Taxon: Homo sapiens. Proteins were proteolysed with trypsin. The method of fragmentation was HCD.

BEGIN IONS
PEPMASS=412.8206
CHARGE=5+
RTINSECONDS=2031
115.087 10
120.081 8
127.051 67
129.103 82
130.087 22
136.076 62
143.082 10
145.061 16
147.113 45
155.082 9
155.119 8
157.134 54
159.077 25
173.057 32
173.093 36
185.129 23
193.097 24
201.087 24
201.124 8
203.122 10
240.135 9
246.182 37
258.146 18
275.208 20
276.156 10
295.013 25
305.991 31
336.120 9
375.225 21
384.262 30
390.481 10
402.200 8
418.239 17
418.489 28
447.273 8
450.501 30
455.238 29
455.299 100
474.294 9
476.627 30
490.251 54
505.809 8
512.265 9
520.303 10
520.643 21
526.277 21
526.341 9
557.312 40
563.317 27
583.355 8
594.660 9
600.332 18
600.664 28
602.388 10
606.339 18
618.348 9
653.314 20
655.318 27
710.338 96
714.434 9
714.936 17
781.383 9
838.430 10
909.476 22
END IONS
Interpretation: GDAEEMAQKKQEIKVEVK
Probability: 99%
Not ruled out: n/a
Mass error: +2.3 ppm | Intensity explained: 24% | Cleavages seen: 10 of 17 | Protein: Band 4.1-like protein 2 (EPB41L2, O43491) | Residues: 127-144 | Taxon: Homo sapiens
Peak labels: y1-H2O 129.103, y1-NH3 130.087, a2 145.061, y1 147.113, b2 173.057, y2 246.182, y3 375.225, y4 474.294, y12^3 476.627, y13^3 520.303, y14^3 563.317, y5 602.388, y15^3 606.339, y12^2 714.434